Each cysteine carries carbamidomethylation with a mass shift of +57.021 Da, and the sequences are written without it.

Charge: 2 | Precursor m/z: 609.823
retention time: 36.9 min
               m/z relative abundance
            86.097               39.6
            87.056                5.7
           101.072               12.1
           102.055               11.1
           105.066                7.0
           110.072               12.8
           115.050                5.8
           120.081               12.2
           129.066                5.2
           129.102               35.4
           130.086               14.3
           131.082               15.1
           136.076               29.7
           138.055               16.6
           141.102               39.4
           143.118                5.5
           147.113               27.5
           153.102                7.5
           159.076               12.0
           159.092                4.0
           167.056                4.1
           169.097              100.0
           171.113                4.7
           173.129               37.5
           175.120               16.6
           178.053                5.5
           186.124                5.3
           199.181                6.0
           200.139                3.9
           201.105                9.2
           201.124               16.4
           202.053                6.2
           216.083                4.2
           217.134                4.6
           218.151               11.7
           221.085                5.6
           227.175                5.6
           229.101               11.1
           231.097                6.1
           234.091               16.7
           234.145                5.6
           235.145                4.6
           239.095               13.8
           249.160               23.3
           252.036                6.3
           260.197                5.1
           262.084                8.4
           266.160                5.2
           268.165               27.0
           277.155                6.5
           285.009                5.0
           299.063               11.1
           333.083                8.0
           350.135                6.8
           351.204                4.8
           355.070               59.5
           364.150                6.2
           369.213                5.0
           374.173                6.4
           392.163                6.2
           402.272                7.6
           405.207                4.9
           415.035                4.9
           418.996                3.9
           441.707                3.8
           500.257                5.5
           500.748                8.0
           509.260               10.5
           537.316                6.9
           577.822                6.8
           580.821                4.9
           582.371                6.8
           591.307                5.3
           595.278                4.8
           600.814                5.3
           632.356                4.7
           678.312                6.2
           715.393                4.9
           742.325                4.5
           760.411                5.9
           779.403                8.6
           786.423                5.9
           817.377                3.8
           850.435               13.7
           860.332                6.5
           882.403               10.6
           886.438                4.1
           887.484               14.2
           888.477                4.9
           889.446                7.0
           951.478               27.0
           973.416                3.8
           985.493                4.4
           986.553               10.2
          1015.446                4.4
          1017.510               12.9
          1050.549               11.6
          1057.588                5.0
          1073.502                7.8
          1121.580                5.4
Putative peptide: PAVTAM(+15.99)TEALAK
Chance of being right: 99%
Modified residues: oxidation on M6
Elemental formula: C52H91N13O18S
Protein's organism: Ectocarpus siliculosus
Cleavage: one end was not made by the enzyme
Residues the ladder does not order: T7-E8, A9-L10
Peak labels: 169.097: b2+; 86.097: Imm-L/I; 141.102: a2+; 129.102: y1-H2O+; 147.113: y1+; 951.478: y9+; 268.165: b3+; 201.124: y2-NH3+; 130.086: y1-NH3+; 887.484: y9-CH4SO+; 850.435: y8+; 218.151: y2+; 1050.549: y10+; 102.055: Imm-E; 986.553: y10-CH4SO+; 779.403: y7+; 402.272: y4+; 577.822: prec-CH4SO++; 1121.580: y11+; 600.814: prec-H2O++; 369.213: b4+; 1057.588: y11-CH4SO+; 351.204: b4-H2O+; 632.356: y6+; 200.139: y2-H2O+; 817.377: b8+

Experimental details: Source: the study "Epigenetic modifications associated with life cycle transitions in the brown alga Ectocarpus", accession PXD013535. The biological material was derived from Ectocarpus siliculosus. The sample: strain: Ec32; material: histones from isolated nuclei; extract: acid-extracted histones, SDS-PAGE gel band, protease digest. Enzyme: trypsin. Instrument: Q Exactive HF-X, HCD.